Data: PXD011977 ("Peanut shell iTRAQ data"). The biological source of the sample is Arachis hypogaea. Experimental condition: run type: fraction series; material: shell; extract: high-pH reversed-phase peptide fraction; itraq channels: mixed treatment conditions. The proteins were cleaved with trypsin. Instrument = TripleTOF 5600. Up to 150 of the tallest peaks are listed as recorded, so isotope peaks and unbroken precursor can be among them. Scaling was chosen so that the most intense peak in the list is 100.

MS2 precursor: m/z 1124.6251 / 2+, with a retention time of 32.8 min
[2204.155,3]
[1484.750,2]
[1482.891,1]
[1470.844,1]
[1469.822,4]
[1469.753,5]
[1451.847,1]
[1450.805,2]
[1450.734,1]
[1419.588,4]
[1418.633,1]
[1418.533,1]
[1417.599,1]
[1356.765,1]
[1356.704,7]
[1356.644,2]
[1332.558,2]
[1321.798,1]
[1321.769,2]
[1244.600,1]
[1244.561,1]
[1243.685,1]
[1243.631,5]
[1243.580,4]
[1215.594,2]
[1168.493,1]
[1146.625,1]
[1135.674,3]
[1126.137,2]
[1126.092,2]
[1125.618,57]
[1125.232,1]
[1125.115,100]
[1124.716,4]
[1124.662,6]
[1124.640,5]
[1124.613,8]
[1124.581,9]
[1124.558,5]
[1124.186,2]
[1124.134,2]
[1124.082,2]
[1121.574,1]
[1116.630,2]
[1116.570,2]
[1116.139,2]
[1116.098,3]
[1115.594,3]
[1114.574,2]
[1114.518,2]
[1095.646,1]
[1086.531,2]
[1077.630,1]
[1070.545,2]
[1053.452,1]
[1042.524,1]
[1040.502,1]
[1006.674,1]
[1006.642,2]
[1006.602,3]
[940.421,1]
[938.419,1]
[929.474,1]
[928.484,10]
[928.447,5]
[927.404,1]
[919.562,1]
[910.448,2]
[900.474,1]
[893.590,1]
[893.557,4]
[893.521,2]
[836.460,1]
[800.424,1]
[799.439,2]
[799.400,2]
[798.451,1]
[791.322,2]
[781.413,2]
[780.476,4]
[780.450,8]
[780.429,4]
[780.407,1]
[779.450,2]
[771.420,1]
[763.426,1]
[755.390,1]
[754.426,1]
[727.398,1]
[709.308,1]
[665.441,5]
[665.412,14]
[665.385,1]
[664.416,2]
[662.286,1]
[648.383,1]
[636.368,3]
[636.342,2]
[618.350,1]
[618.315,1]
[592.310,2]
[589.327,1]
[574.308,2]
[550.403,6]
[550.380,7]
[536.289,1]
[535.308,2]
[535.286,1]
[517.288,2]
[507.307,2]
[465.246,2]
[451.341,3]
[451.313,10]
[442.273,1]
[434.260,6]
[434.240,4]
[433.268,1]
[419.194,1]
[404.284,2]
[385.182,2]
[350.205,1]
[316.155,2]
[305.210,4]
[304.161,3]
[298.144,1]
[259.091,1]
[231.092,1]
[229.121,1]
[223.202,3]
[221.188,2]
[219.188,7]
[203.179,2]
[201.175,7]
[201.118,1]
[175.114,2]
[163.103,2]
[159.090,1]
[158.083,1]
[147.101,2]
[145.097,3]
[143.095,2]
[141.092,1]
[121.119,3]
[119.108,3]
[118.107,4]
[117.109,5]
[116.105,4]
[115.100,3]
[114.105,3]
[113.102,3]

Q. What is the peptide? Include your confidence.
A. [iTRAQ8plex]-ETTYEWELLNDVK[iTRAQ8plex] (prob. 0.99)

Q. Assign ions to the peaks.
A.
451.313 → y1 +K[iTRAQ8plex]
550.380 → y2 +V
665.412 → y3 +D
779.450 → y4 +N
434.260 → b1 +[iTRAQ8plex]-E
535.308 → b2 +T
636.342 → b3 +T
799.400 → b4 +Y
928.447 → b5 +E
1114.518 → b6 +W
1243.580 → b7 +E
1356.644 → b8 +L
1469.753 → b9 +L
648.383 → y3-NH3
517.288 → b2-H2O
781.413 → b4-H2O
910.448 → b5-H2O
507.307 → a2
1086.531 → a6
1115.594 → parent-H2O²⁺
159.090 → imm W
305.210 → tag ion
113.102 → tag reporter
114.105 → tag reporter
116.105 → tag reporter
117.109 → tag reporter
118.107 → tag reporter
119.108 → tag reporter
121.119 → tag reporter
1116.098 → parent-H2O²⁺ iso1

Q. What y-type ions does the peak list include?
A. y1, y2, y3 and y4.

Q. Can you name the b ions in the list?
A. b1, b2, b3, b4, b5, b6, b7, b8 and b9.

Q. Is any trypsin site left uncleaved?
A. No missed sites.